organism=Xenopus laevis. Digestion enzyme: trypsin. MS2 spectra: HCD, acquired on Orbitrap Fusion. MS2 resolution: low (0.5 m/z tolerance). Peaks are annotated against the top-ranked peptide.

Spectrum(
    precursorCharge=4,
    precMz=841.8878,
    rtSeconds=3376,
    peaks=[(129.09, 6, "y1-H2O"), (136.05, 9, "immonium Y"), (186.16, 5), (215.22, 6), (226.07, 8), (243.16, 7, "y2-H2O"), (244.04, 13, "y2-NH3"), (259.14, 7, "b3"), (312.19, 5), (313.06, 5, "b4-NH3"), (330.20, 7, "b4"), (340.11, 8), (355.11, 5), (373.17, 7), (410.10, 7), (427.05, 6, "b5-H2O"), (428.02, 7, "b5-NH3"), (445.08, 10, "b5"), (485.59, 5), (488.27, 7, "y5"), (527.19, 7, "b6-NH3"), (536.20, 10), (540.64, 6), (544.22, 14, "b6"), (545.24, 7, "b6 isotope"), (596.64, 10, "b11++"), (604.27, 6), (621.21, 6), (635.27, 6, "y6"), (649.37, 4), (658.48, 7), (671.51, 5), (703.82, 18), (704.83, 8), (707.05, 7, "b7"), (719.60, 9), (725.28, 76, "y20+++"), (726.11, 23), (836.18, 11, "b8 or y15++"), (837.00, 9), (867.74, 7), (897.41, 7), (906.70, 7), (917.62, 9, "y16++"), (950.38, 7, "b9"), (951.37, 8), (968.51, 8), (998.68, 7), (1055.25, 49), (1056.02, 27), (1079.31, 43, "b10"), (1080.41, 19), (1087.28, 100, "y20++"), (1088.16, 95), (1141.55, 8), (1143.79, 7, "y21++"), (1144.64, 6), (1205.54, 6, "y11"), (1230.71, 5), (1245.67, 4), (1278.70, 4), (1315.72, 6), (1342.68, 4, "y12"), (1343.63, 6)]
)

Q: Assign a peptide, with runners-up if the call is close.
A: SGNADVYENEIPGGQYTNLHFQAHSM[Oxidation]GLGNK
ID confidence: 99%

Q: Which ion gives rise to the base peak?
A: The signal at m/z 1087.28 is annotated y20++: the last 20 residues (PGGQYTNLHFQAHSMGLGNK), charge 2+.

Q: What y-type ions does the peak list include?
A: y5, y6, y11, y12, y16, y20 and y21.

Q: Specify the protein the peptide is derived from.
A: Pyruvate carboxylase (LOC108715122, A0A1L8GCZ4), residues 856 to 886 (shared; other genes: 1).